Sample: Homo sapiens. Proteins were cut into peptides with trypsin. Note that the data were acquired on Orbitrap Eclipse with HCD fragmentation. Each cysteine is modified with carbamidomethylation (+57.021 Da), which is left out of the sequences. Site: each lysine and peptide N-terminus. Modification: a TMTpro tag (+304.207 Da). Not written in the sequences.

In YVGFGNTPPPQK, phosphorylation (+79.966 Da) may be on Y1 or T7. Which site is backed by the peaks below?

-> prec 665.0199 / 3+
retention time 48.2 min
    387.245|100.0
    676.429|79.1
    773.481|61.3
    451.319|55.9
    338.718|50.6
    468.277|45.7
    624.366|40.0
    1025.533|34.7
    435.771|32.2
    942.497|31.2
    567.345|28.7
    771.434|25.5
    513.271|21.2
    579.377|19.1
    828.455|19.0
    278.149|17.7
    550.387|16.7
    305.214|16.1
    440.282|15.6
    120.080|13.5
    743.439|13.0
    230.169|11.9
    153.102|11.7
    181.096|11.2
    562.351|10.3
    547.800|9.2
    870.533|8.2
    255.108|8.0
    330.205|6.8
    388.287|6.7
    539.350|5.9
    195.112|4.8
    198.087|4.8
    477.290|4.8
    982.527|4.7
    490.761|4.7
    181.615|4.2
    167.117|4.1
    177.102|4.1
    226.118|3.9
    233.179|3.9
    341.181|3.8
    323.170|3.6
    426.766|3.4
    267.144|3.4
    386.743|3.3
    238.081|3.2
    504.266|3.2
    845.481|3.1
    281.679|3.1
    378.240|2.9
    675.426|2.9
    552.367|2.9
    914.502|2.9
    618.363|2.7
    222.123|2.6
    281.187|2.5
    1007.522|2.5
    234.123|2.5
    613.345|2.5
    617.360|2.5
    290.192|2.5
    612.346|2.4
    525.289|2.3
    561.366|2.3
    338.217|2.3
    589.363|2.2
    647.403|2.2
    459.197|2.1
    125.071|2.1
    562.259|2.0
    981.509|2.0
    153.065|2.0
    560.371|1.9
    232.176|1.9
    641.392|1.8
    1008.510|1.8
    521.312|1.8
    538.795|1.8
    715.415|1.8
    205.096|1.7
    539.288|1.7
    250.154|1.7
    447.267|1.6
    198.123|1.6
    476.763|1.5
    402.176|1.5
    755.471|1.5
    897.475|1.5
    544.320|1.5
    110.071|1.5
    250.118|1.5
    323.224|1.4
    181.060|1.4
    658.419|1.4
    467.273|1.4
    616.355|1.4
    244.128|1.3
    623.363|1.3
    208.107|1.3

Supporting ion data: b1 at 468.277, b3 at 624.366 and b6 at 942.497. Fit: T7, not Y1. The modified site is T7, giving YVGFGNT[Phospho]PPPQK.

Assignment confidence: 0.99
Annotation: 387.245 y4++ | 676.429 y3 | 773.481 y4 | 451.319 y1 | 338.718 y3++ | 468.277 b1 | 624.366 b3 | 1025.533 b7-H3PO4 | 435.771 y5++ | 942.497 b6 | 567.345 b2 | 771.434 b4 | 579.377 y2 | 828.455 b5 | 305.214 whole tag | 440.282 a1 | 120.080 Imm-F | 743.439 a4 | 562.351 y2-NH3 | 870.533 y5 | 330.205 y3-NH3++ | 539.350 a2 | 195.112 internal PP | 477.290 y6-H3PO4++ | 167.117 internal PP-CO | 177.102 internal GF-CO | 226.118 internal PQ | 323.170 internal PPQ | 281.679 y2-NH3++ | 914.502 a6 | 290.192 y2++ | 561.366 y2-H2O | 205.096 internal GF | 198.123 internal PQ-CO | 755.471 y4-H2O | 658.419 y3-H2O